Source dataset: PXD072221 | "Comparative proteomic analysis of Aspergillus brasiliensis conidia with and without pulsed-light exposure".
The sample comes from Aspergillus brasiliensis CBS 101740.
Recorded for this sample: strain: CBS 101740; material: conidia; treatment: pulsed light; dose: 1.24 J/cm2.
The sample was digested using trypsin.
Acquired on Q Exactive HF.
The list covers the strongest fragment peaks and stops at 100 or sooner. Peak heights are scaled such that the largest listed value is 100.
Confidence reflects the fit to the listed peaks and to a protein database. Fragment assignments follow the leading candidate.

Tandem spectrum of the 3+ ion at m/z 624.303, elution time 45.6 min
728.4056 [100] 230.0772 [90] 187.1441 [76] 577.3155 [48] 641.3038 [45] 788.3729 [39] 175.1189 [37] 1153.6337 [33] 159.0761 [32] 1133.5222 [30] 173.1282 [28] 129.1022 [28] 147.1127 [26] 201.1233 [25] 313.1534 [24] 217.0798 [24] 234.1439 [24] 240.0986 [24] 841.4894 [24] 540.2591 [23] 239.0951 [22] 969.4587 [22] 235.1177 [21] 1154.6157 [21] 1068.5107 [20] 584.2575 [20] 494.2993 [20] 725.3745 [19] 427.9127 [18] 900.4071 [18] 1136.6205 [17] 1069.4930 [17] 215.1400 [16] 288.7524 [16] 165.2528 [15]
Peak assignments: y1-H2O at 129.1022; y1 at 147.1127; b3 at 230.0772; y2 at 234.1439; y4 at 494.2993; y10²⁺ at 577.3155; y6 at 728.4056; y7 at 841.4894; y10-NH3 at 1136.6205; y10 at 1153.6337
Leading candidate: GGDASTDNPTNIPHFLSK - probable, 90%
Molecular formula: C80H123N23O29 | Calculated monoisotopic mass: 1869.8857 Da | Matched intensity: 39% | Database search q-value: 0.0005 | Species: Aspergillus brasiliensis | Neutral mass: 1869.887 Da | Order not fixed by the main ion series: G1-D3, A4-N8, P9-N11, P13-H14, F15-L16